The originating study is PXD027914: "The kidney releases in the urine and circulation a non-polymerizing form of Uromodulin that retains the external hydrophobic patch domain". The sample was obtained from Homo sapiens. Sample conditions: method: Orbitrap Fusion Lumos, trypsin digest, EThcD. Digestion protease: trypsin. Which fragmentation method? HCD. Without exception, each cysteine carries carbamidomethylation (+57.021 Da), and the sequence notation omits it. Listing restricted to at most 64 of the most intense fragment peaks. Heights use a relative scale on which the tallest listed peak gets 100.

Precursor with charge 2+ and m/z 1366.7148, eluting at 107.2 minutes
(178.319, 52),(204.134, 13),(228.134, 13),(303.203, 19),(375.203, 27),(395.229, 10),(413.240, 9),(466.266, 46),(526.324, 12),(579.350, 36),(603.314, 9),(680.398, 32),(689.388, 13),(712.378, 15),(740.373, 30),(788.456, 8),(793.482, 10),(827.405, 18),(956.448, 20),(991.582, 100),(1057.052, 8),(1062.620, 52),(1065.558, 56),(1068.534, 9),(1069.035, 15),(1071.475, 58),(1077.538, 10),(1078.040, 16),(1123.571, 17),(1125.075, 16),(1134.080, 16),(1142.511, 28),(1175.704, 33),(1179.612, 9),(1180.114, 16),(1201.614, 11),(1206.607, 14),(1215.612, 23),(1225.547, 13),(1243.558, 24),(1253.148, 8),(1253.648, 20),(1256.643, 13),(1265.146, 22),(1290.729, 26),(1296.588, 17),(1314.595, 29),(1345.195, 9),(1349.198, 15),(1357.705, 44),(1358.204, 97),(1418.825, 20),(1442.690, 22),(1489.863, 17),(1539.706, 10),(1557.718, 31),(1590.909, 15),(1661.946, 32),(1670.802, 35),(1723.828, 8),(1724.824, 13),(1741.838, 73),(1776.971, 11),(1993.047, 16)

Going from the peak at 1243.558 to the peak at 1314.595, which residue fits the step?
A gap of 71.037 fits alanine (A), residue mass 71.037.

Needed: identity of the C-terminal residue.
Lysine, symbol K.

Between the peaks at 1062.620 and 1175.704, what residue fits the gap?
The gap is 113.084, which matches leucine or isoleucine (L/I), residue mass 113.084.

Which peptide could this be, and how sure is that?
1. NLFLN[Deamidated]HSEN[Deamidated]ATAKDIAPTLTLYVGK, very strong

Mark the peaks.
204.134 is y2, 228.134 is b2, 303.203 is y3, 375.203 is b3, 413.240 is internal PTLT, 466.266 is y4, 526.324 is internal PTLTL, 579.350 is y5, 603.314 is b5, 680.398 is y6, 689.388 is internal PTLTLY, 712.378 is a6, 740.373 is b6, 793.482 is y7, 827.405 is b7, 956.448 is b8, 991.582 is y9, 1057.052 is y20-NH3++, 1062.620 is y10, 1065.558 is y20++, 1068.534 is b20-H2O++, 1069.035 is b20-NH3++, 1071.475 is b9, 1077.538 is b20++, 1078.040 is b20++ iso1, 1125.075 is b21-H2O++, 1134.080 is b21++, 1142.511 is b10, 1175.704 is y11, 1179.612 is y22++, 1180.114 is y22++ iso1, 1206.607 is b22-H2O++, 1215.612 is b22++, 1225.547 is b11-H2O, 1243.558 is b11, 1253.148 is y23++, 1253.648 is y23++ iso1, 1256.643 is b23-NH3++, 1265.146 is b23++, 1290.729 is y12, 1296.588 is b12-H2O, 1314.595 is b12, 1357.705 is prec-H2O++, 1358.204 is prec-NH3++, 1418.825 is y13, 1442.690 is b13, 1489.863 is y14, 1539.706 is b14-H2O, 1557.718 is b14, 1590.909 is y15, 1661.946 is y16, 1670.802 is b15, 1723.828 is b16-H2O, 1724.824 is b16-NH3, 1741.838 is b16, 1776.971 is y17, 1993.047 is y19

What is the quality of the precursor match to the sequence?
Calc. m/z 1366.7107, error +3.0 ppm.

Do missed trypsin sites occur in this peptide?
Uncut after K13; total 1.

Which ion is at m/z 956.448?
What appears at m/z 956.448 is b8, namely the first 8 residues (NLFLNHSE), charge 1+.

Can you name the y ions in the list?
y2, y3, y4, y5, y6, y7, y9, y10, y11, y12, y13, y14, y15, y16, y17, y19, y20, y22 and y23.